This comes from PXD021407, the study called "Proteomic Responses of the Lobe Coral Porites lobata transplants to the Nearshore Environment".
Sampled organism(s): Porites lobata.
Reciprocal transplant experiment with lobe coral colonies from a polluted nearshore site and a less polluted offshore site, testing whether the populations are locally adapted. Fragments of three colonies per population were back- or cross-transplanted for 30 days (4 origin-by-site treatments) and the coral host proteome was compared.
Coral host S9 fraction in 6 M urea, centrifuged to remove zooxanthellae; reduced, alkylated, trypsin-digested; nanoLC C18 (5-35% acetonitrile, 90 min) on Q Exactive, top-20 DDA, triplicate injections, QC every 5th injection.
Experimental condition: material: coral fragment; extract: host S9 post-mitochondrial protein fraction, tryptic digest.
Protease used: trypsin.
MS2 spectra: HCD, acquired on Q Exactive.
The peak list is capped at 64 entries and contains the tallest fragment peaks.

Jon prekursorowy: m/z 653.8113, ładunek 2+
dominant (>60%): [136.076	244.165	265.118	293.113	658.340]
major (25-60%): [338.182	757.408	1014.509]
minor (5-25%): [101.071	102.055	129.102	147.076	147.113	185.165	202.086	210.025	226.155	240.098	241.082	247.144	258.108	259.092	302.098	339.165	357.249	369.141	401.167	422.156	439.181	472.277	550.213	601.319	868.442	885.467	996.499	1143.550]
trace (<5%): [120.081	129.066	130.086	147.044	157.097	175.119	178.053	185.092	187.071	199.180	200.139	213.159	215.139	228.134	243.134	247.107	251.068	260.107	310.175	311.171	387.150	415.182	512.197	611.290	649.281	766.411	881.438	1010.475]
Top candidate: YEEQVGEDLPK
Estimated probability: 99%
Mods: none
Formula: C57H87N13O22
Explained intensity: 81%
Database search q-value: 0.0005
Protein match: phosphoenolpyruvate carboxykinase (GTP) (PLOB_00004381, A0ABN8QBF0)
Residues: 600-610
Taxon: Porites lobata
Observed mass: 1305.608 Da
Assignments: 101.071 (imm. Q), 102.055 (imm. E), 129.102 (y1-H2O), 130.086 (y1-NH3), 136.076 (imm. Y), 147.113 (y1), 157.097 (internal VG), 187.071 (internal GE), 200.139 (internal QV-CO), 226.155 (y2-H2O), 228.134 (internal QV), 240.098 (internal EQ-H2O), 241.082 (internal EE-H2O), 244.165 (y2), 258.108 (internal EQ), 259.092 (internal EE), 265.118 (a2), 293.113 (b2), 302.098 (internal GED), 357.249 (y3), 369.141 (internal EEQ-H2O), 387.150 (internal EEQ), 401.167 (internal VGED), 415.182 (internal GEDL), 422.156 (b3), 472.277 (y4), 550.213 (b4), 601.319 (y5), 649.281 (b5), 658.340 (y6), 757.408 (y7), 868.442 (y8-NH3), 885.467 (y8), 996.499 (y9-H2O), 1014.509 (y9), 1143.550 (y10)